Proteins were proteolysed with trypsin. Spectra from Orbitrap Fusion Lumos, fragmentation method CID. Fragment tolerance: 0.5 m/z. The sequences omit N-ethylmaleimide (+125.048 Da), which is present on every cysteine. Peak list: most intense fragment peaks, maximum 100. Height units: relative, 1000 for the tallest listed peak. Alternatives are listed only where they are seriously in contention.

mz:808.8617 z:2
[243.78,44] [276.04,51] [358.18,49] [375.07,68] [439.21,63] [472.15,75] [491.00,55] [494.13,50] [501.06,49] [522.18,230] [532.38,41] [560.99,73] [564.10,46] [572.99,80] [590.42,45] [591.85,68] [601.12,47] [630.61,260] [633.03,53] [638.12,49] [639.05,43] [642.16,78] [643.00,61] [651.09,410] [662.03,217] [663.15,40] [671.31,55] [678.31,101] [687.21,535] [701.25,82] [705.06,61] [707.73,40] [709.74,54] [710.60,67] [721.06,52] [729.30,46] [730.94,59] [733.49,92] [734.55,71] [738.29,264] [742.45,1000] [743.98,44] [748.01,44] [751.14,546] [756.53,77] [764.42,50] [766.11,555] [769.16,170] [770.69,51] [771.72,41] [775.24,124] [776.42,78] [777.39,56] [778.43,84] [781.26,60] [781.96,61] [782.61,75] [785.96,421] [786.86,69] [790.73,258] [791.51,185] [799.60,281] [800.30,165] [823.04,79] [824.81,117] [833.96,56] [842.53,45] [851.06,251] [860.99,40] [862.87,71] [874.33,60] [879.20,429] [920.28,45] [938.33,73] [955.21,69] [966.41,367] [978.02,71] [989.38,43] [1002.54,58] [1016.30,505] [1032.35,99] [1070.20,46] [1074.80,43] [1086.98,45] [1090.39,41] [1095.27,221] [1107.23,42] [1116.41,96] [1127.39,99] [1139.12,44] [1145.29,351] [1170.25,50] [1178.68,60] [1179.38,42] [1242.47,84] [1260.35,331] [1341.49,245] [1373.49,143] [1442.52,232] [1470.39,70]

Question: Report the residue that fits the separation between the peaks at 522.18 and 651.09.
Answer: A residue mass of 129.04, that of glutamate (E), matches the observed gap of 128.91.

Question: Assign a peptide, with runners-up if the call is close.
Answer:
#1 DQLDEHLDEFAER, high

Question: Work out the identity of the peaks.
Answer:
375.07,y3
472.15,b4
522.18,y4
572.99,a5 or y9^2
601.12,b5
630.61,y10^2
633.03,y5-18
651.09,y5
678.31,y11-18^2
687.21,y11^2
721.06,b6-17
751.14,y12^2
766.11,y6
799.60,p-18^2
879.20,y7
966.41,b8
1016.30,y8
1095.27,b9
1127.39,y9-18
1145.29,y9
1242.47,b10
1260.35,y10
1373.49,y11
1442.52,b12

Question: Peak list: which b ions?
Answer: b4, b5, b8, b9, b10 and b12.

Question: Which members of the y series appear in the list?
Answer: y3, y4, y5, y6, y7, y8, y9, y10, y11 and y12.